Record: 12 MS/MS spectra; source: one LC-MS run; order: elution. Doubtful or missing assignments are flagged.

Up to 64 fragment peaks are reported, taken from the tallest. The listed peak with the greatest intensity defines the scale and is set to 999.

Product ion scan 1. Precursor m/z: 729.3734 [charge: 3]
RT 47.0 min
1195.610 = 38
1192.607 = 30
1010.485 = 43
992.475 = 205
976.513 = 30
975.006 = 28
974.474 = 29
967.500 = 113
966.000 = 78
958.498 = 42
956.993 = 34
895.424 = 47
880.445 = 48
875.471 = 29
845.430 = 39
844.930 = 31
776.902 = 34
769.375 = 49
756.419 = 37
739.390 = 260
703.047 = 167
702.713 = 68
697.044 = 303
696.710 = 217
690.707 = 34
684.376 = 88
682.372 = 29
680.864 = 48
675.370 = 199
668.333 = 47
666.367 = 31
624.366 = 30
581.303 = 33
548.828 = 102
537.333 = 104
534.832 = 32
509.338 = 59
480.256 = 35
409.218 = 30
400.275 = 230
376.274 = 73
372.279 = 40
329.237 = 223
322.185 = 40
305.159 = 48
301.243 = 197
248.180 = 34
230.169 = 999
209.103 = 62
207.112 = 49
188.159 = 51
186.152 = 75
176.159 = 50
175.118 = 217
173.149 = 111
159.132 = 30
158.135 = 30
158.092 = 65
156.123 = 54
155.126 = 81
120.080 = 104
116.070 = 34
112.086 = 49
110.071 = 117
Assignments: 175.118 (y1), 322.185 (y2), 409.218 (y3), 480.256 (y4), 581.303 (y5), 668.333 (y6), 769.375 (y7), 329.237 (b1), 400.275 (b2), 537.333 (b3), 624.366 (b4), 739.390 (b5), 548.828 (b6^2+), 158.092 (y1-17), 305.159 (y2-17), 895.424 (y9-98), 992.475 (y10-98), 675.370 (y11-98^2+), 880.445 (b13-18^2+), 301.243 (a1), 372.279 (a2), 509.338 (a3), 696.710 (parent-98^3+), 209.103 (internal AH), 110.071 (immonium H), 112.086 (immonium R-17), 120.080 (immonium F), 230.169 (whole tag), 697.044 (parent-98^3+ 13C)
Likeliest peptide: [+229.1629]-VAHSDK[+229.1629]PGS[+79.9663]TSTASFR - high; else [+229.1629]-VAHSDK[+229.1629]PGST[+79.9663]STASFR - very low
Localization is not certain.
Molecular formula: C85[13C]8H151N24[15N]2O32P
Calculated monoisotopic mass: 2185.0934 Da
Species: Homo sapiens

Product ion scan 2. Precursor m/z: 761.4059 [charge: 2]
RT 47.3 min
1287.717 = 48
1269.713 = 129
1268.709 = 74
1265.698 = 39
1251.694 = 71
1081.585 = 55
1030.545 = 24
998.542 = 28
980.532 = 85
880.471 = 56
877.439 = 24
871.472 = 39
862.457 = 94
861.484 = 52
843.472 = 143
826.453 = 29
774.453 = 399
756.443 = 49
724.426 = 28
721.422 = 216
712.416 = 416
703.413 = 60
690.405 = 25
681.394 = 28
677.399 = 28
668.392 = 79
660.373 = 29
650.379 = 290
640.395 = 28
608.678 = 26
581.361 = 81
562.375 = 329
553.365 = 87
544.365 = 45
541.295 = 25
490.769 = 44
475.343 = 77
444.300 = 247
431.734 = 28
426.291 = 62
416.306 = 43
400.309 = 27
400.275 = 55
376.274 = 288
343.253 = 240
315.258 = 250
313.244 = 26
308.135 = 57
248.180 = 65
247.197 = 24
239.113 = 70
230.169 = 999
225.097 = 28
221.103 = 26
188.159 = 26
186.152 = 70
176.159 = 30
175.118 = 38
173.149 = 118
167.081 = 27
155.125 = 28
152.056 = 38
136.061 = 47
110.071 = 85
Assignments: 376.274 (y1), 475.343 (y2), 562.375 (y3), 677.399 (y4), 774.453 (y5), 343.253 (b1), 444.300 (b2), 581.361 (b3), 544.365 (y3-18), 660.373 (y4-17), 756.443 (y5-18), 843.472 (y6-98), 980.532 (y7-98), 490.769 (y7-98^2+), 1081.585 (y8-98), 541.295 (y8-98^2+), 426.291 (b2-18), 650.379 (b4-98), 862.457 (b6-98), 431.734 (b6-98^2+), 315.258 (a1), 416.306 (a2), 553.365 (a3), 712.416 (parent-98^2+), 221.103 (internal TH-18), 239.113 (internal TH), 110.071 (immonium H), 230.169 (whole tag)
Likeliest peptide: [+229.1629]-ITHS[+79.9663]PDSVK[+229.1629] - very high
Molecular formula: C58[13C]8H111N14[15N]2O22P
Calculated monoisotopic mass: 1520.8006 Da
Species: Homo sapiens

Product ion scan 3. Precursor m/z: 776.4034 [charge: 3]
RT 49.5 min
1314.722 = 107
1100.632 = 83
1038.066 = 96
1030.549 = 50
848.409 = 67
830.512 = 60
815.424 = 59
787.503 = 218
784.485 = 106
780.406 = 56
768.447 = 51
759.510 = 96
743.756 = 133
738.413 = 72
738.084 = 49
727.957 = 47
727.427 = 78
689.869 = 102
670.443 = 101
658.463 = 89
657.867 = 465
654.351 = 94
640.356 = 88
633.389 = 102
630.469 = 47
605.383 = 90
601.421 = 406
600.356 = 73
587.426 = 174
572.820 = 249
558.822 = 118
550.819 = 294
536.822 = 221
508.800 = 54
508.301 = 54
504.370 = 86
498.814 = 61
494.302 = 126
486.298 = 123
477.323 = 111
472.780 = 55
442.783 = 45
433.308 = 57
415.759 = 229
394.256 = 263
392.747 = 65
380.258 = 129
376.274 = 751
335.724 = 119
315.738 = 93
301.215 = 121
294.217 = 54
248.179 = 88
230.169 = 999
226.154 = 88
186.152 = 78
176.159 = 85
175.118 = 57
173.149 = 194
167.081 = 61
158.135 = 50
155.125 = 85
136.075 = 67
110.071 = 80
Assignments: 376.274 (y1), 477.323 (y2), 605.383 (y3), 848.409 (y4), 830.512 (b4), 415.759 (b4^2+), 472.780 (b6^2+), 508.301 (b7^2+), 572.820 (b8^2+), 654.351 (b9^2+), 689.869 (b10^2+), 136.075 (immonium Y), 230.169 (whole tag), 508.800 (b7^2+ 13C)
Likeliest peptide: [+229.1629]-GK[+229.1629]ADGGAEYATY[+79.9663]QTK[+229.1629] - moderate; else [+229.1629]-GK[+229.1629]ADGGAEYAT[+79.9663]YQTK[+229.1629] - very low
Localization is not certain.

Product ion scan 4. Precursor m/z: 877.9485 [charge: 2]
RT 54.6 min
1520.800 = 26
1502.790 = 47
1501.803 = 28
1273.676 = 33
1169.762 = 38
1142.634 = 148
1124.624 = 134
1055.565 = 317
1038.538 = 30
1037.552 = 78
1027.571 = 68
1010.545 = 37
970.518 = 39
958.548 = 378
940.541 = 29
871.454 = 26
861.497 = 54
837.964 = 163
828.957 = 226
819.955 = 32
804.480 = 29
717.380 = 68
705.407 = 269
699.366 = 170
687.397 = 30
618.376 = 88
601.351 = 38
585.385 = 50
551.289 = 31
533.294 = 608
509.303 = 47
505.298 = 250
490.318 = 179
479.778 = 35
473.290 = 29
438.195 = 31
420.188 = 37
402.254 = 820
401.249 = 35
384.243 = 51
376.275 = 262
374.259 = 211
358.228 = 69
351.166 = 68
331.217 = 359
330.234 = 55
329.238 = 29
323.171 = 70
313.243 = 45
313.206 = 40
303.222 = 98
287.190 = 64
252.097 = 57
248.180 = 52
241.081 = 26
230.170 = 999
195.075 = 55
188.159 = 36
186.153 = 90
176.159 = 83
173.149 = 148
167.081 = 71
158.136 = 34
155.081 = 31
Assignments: 376.275 (y1), 490.318 (y2), 618.376 (y3), 705.407 (y4), 804.480 (y5), 861.497 (y6), 958.548 (y7), 479.778 (y7^2+), 331.217 (b1), 402.254 (b2), 533.294 (b3), 473.290 (y2-17), 601.351 (y3-17), 687.397 (y4-18), 940.541 (y7-18), 1027.571 (y8-98), 1124.624 (y9-98), 384.243 (b2-18), 699.366 (b5-98), 303.222 (a1), 374.259 (a2), 505.298 (a3), 828.957 (parent-98^2+), 155.081 (internal PG), 230.170 (whole tag)
Likeliest peptide: [+229.1629]-TAMPS[+79.9663]PGVSQNK[+229.1629] - very high
Molecular formula: C66[13C]8H126N17[15N]2O25PS
Calculated monoisotopic mass: 1753.8840 Da
Species: Homo sapiens

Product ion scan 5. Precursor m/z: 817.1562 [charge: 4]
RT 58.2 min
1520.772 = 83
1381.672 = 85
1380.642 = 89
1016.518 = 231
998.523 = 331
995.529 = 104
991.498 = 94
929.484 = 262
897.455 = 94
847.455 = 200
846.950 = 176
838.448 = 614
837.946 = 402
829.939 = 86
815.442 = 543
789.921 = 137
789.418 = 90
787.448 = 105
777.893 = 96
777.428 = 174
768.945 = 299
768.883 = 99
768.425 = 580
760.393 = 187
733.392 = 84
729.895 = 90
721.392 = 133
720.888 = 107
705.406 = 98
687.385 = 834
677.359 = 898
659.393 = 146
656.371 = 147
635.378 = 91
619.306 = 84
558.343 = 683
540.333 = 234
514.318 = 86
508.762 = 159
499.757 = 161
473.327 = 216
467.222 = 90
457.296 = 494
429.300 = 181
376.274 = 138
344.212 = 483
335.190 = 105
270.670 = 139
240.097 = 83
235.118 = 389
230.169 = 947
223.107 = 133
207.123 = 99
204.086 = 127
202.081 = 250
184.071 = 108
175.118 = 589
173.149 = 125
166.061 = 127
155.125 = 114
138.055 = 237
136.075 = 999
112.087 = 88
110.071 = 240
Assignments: 175.118 (y1), 467.222 (y3), 677.359 (y5), 344.212 (b1), 457.296 (b2), 558.343 (b3), 687.385 (b4), 815.442 (b5), 929.484 (b6), 1016.518 (b7), 1380.642 (b10), 760.393 (y6-98), 897.455 (y7-98), 656.371 (y9-98^2+), 720.888 (y10-98^2+), 789.418 (y11-98^2+), 837.946 (y12-98^2+), 991.498 (y14-18^2+), 540.333 (b3-18), 429.300 (a2), 659.393 (a4), 787.448 (a5), 184.071 (internal NS-18), 202.081 (internal NS), 207.123 (internal PH-28), 235.118 (internal PH), 110.071 (immonium H), 112.087 (immonium R-17), 136.075 (immonium Y), 230.169 (whole tag), 721.392 (y10-98^2+ 13C), 789.921 (y11-98^2+ 13C), 838.448 (y12-98^2+ 13C)
Likeliest peptide: [+229.1629]-NLTEQNSYSNIPHEGK[+229.1629]HT[+79.9663]PLYER - very high
Molecular formula: C134[13C]8H220N37[15N]2O47P
Calculated monoisotopic mass: 3264.5971 Da

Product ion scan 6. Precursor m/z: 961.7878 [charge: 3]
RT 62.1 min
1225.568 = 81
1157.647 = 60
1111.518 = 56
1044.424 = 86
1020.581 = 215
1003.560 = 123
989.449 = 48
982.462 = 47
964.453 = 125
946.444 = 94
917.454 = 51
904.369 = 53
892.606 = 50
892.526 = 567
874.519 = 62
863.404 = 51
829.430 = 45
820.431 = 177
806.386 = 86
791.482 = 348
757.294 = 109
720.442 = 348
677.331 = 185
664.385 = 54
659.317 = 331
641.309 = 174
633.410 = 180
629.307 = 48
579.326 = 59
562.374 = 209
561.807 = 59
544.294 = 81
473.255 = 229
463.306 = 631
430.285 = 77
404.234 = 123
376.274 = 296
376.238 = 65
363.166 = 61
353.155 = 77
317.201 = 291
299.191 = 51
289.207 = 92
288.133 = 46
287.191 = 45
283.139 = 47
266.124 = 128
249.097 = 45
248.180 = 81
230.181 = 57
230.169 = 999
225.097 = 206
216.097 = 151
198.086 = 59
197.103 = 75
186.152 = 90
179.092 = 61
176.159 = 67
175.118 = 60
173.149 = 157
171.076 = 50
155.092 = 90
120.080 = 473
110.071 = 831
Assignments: 376.274 (y1), 463.306 (y2), 562.374 (y3), 633.410 (y4), 720.442 (y5), 791.482 (y6), 892.526 (y7), 1020.581 (y8), 1157.647 (y9), 579.326 (y9^2+), 317.201 (b1), 404.234 (b2), 757.294 (b5), 904.369 (b6), 874.519 (y7-18), 1003.560 (y8-17), 473.255 (b3-98), 544.294 (b4-98), 659.317 (b5-98), 806.386 (b6-98), 863.404 (b7-98), 964.453 (b8-98), 1044.424 (b8-18), 1111.518 (b9-98), 1225.568 (b10-98), 289.207 (a1), 376.238 (a2), 197.103 (internal SH-28), 198.086 (internal NT-18), 216.097 (internal NT), 225.097 (internal SH), 266.124 (internal HQ), 353.155 (internal QSH), 363.166 (internal TFN), 110.071 (immonium H), 120.080 (immonium F), 230.169 (whole tag)
Likeliest peptide: [+229.1629]-SSS[+79.9663]ADFGTFNTSQSHQTASAVSK[+229.1629] - high
Molecular formula: C113[13C]8H190N31[15N]2O46P
Calculated monoisotopic mass: 2882.3489 Da
Species: Homo sapiens

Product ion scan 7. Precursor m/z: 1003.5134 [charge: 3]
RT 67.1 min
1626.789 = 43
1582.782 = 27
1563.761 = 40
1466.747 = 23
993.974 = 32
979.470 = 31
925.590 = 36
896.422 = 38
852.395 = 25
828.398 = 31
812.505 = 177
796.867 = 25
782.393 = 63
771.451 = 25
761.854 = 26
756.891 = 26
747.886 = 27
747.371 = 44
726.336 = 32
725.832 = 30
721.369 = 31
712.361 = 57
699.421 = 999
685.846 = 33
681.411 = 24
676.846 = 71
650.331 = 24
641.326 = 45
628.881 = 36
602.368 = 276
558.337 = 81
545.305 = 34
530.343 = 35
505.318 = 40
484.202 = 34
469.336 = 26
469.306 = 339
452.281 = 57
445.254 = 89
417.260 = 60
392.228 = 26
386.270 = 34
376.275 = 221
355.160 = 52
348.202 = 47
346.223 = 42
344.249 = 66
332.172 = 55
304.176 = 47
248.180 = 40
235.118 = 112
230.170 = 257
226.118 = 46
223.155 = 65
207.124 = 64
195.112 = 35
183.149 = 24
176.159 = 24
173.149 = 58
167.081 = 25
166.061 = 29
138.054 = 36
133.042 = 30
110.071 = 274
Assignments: 376.275 (y1), 505.318 (y2), 602.368 (y3), 699.421 (y4), 812.505 (y5), 925.590 (y6), 628.881 (y9^2+), 782.393 (y19^3+), 386.270 (b1), 896.422 (b5), 725.832 (b10^2+), 796.867 (b12^2+), 681.411 (y4-18), 469.306 (b2-98), 747.371 (b4-18), 641.326 (b9-98^2+), 676.846 (b10-98^2+), 712.361 (b11-98^2+), 747.886 (b12-98^2+), 195.112 (internal PP), 207.124 (internal PH-28), 226.118 (internal PQ), 235.118 (internal PH), 332.172 (internal PPH), 348.202 (internal PHI), 355.160 (internal PQE), 445.254 (internal PPHI), 484.202 (internal PQEE), 558.337 (internal PPHIL), 110.071 (immonium H), 133.042 (immonium C(cam)), 230.170 (whole tag), 726.336 (b10^2+ 13C)
Likeliest peptide: [+229.1629]-RT[+79.9663]PTMPQEEAAAC[+57.0215]PPHILPPEK[+229.1629] - very high
Molecular formula: C123[13C]8H213N32[15N]2O40PS2
Calculated monoisotopic mass: 3007.5066 Da
Species: Homo sapiens

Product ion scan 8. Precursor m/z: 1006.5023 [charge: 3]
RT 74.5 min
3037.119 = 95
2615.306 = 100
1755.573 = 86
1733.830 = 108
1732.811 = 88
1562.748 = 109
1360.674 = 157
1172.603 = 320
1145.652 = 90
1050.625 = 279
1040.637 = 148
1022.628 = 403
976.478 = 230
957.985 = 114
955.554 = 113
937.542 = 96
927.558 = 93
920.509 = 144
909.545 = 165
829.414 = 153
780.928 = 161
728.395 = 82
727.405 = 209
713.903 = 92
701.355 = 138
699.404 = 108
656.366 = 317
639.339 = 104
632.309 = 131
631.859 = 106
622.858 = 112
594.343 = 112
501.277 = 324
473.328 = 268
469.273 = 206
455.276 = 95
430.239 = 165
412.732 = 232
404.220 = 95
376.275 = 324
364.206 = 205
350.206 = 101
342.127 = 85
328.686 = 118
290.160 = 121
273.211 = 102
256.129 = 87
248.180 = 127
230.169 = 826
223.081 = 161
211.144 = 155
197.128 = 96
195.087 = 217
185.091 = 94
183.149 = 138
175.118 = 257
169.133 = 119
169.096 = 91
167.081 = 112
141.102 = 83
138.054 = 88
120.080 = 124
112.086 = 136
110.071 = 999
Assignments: 175.118 (y1), 430.239 (y4), 501.277 (y5), 701.355 (y7), 829.414 (y8), 976.478 (y9), 1172.603 (y11), 1360.674 (y13), 1562.748 (y15), 656.366 (b4-98), 328.686 (b4-98^2+), 727.405 (b5-98), 364.206 (b5-98^2+), 412.732 (b6-98^2+), 937.542 (b7-98), 469.273 (b7-98^2+), 1050.625 (b8-98), 594.343 (b9-98^2+), 622.858 (b10-98^2+), 141.102 (internal AP-28), 167.081 (internal SP-18), 169.096 (internal AP), 169.133 (internal PV-28), 183.149 (internal PL-28), 185.091 (internal SP), 195.087 (internal HG), 197.128 (internal PV), 211.144 (internal PL), 256.129 (internal APS), 110.071 (immonium H), 112.086 (immonium R-17), 120.080 (immonium F), 230.169 (whole tag)
Likeliest peptide: [+229.1629]-RSNS[+79.9663]APLIHGLSDTSPVFQAEAPSAR - moderate; else [+229.1629]-RS[+79.9663]NSAPLIHGLSDTSPVFQAEAPSAR - very low
Localization is not certain.
Species: Homo sapiens

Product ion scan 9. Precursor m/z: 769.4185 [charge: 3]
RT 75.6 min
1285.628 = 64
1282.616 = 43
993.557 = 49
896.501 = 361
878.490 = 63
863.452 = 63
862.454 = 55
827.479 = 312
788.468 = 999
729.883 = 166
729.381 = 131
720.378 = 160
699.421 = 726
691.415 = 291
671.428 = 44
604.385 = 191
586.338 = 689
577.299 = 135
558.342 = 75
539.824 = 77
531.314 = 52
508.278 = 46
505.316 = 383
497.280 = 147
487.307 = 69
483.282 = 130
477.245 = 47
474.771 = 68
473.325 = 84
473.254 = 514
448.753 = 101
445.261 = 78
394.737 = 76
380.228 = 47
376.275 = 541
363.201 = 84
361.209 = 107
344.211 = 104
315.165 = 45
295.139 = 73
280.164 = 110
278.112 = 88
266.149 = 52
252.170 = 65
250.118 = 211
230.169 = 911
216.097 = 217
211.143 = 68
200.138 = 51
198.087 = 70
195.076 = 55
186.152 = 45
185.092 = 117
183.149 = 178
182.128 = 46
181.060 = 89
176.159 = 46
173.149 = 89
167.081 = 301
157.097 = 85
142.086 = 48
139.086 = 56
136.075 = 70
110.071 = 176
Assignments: 376.275 (y1), 505.316 (y2), 604.385 (y3), 691.415 (y4), 788.468 (y5), 394.737 (y5^2+), 344.211 (b1), 473.254 (b2), 586.338 (b3), 699.421 (b4), 827.479 (b5), 487.307 (y2-18), 896.501 (b6-98), 993.557 (b7-98), 445.261 (a2), 558.342 (a3), 671.428 (a4), 157.097 (internal PS-28), 167.081 (internal PS-18), 183.149 (internal PI-28), 185.092 (internal PS), 198.087 (internal SQ-18), 211.143 (internal PI), 216.097 (internal SQ), 315.165 (internal SQV), 230.169 (whole tag)
Likeliest peptide: [+229.1629]-NEIIQS[+79.9663]PISQVPSVEK[+229.1629] - very high
Molecular formula: C93[13C]8H171N22[15N]2O34P
Calculated monoisotopic mass: 2305.2336 Da
Species: Homo sapiens

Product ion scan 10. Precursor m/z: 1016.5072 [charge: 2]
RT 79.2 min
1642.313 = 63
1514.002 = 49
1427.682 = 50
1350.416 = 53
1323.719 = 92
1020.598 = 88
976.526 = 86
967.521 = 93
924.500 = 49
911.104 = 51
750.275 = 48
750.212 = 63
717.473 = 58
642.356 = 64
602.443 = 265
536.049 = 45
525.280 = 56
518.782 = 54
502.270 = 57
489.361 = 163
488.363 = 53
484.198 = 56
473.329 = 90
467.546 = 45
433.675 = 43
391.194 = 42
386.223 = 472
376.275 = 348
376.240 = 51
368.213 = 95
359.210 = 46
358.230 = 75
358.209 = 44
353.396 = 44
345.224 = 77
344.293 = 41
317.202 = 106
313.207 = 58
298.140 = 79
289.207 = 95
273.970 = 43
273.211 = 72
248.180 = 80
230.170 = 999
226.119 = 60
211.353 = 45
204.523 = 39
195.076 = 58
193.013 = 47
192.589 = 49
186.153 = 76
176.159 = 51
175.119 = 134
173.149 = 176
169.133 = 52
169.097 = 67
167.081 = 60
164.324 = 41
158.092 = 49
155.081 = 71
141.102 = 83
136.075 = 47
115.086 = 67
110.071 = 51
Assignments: 376.275 (y1), 489.361 (y2), 602.443 (y3), 717.473 (y4), 1020.598 (y7), 1323.719 (y10), 317.202 (b1), 484.198 (b2), 386.223 (b2-98), 289.207 (a1), 967.521 (parent-98^2+), 230.170 (whole tag)
Likeliest peptide: [+229.1629]-SS[+79.9663]PQSTDTAMDLLK[+229.1629] - very high
Molecular formula: C77[13C]8H145N18[15N]2O32PS
Calculated monoisotopic mass: 2031.0001 Da
Species: Homo sapiens

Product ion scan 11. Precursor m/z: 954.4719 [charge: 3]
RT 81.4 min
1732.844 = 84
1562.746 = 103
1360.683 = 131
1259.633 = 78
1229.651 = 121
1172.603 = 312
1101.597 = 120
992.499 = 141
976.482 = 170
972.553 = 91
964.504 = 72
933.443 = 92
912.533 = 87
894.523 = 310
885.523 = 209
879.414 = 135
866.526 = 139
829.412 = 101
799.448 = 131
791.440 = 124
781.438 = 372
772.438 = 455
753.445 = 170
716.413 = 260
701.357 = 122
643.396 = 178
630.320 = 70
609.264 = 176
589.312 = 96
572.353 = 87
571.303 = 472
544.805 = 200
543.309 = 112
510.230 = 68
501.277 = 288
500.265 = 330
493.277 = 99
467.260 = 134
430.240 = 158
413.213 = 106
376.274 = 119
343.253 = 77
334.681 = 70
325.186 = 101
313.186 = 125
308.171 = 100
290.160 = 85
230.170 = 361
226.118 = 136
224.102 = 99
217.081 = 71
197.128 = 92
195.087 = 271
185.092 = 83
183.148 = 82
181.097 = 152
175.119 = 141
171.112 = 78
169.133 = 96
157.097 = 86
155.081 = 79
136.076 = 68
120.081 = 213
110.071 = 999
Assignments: 175.119 (y1), 430.240 (y4), 501.277 (y5), 630.320 (y6), 701.357 (y7), 829.412 (y8), 976.482 (y9), 1172.603 (y11), 1259.633 (y12), 1360.683 (y13), 1562.746 (y15), 1732.844 (y17), 879.414 (b6), 992.499 (b7), 413.213 (y4-17), 500.265 (b3-98), 571.303 (b4-98), 781.438 (b6-98), 894.523 (b7-98), 544.805 (b9-98^2+), 964.504 (a7), 157.097 (internal SP-28), 169.133 (internal PV-28), 171.112 (internal GL), 185.092 (internal SP), 195.087 (internal HG), 197.128 (internal PV), 217.081 (internal DT), 308.171 (internal IHG), 110.071 (immonium H), 120.081 (immonium F), 230.170 (whole tag)
Likeliest peptide: [+229.1629]-SNS[+79.9663]APLIHGLSDTSPVFQAEAPSAR - low; else [+229.1629]-S[+79.9663]NSAPLIHGLSDTSPVFQAEAPSAR - low
Localization is not certain.
Species: Homo sapiens

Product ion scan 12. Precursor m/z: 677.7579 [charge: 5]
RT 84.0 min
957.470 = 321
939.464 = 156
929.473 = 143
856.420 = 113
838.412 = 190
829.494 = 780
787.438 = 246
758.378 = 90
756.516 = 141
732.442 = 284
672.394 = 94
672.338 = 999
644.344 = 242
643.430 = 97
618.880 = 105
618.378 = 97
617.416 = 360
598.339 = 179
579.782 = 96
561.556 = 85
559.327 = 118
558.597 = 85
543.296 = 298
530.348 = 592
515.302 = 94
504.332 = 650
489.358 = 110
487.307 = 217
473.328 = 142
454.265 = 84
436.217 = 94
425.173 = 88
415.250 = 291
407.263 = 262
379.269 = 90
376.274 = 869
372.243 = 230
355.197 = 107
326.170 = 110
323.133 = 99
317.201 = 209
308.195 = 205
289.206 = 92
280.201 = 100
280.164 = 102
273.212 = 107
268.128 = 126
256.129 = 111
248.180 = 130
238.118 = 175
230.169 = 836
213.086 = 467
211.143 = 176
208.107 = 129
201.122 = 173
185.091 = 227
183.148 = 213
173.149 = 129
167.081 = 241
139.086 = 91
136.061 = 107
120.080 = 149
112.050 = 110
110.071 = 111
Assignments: 376.274 (y1), 504.332 (y2), 617.416 (y3), 732.442 (y4), 829.494 (y5), 415.250 (y5^2+), 618.378 (y9^2+), 317.201 (b1), 543.296 (b3), 672.338 (b4), 856.420 (b6), 957.470 (b7), 487.307 (y2-17), 838.412 (b6-18), 939.464 (b7-18), 289.206 (a1), 515.302 (a3), 644.344 (a4), 929.473 (a7), 167.081 (internal PS-18), 183.148 (internal PI-28), 185.091 (internal PS), 201.122 (internal TV), 211.143 (internal PI), 213.086 (internal PD), 238.118 (internal TPG-18), 256.129 (internal TPG), 308.195 (internal PPI), 326.170 (internal PDI), 355.197 (internal PGTV), 407.263 (internal PPIV), 454.265 (internal PGTVV), 230.169 (whole tag), 618.880 (y9^2+ 13C)
Likeliest peptide: [+229.1629]-SPEEPSTPGTVVSS[+79.9663]PSISTPPIVPDIQK[+229.1629] - very low; else [+229.1629]-SPEEPSTPGT[+79.9663]VVSSPSISTPPIVPDIQK[+229.1629] - very low; else [+229.1629]-SPEEPSTPGTVVSSPSIST[+79.9663]PPIVPDIQK[+229.1629] - very low; else [+229.1629]-SPEEPSTPGTVVS[+79.9663]SPSISTPPIVPDIQK[+229.1629] - very low
Localization is not certain.

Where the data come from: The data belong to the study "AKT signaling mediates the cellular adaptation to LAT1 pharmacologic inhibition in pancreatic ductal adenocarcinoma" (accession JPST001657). This sample is of Homo sapiens origin. Protein cleavage by trypsin. MS used: Q Exactive.